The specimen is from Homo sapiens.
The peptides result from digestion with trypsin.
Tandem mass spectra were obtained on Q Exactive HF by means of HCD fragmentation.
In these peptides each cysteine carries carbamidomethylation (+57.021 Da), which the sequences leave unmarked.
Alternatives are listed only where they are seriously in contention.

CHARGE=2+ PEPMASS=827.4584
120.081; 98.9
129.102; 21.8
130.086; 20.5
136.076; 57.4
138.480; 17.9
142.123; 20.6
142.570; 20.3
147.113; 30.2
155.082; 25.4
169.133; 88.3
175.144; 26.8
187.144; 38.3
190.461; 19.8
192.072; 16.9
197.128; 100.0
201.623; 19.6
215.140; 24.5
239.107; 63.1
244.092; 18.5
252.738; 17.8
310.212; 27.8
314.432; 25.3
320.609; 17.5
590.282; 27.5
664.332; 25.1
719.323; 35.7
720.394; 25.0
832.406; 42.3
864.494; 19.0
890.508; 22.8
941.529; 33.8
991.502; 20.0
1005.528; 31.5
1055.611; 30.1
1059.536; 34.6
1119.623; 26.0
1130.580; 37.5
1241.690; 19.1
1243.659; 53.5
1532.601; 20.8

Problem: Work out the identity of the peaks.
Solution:
147.113 → y1 +K
590.282 → y5
719.323 → y6 +E
832.406 → y7 +L
1059.536 → y9 +NI
1130.580 → y10 +A
1243.659 → y11 +L
720.394 → y13++ +PV
215.140 → b2 +LT
129.102 → y1-H2O
130.086 → y1-NH3
197.128 → b2-H2O
187.144 → a2
310.212 → internal-PVL

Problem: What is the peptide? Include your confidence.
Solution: LTPVLANILEADQEK [confident]

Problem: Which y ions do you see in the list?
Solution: y1, y5, y6, y7, y9, y10, y11 and y13.

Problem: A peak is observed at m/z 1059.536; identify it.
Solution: m/z: 1059.536 | Ion: y9 | Description: the last 9 residues (NILEADQEK), charge 1+

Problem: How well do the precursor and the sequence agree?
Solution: The calculated m/z equals 827.4565; accordingly, the error equals +2.3 ppm.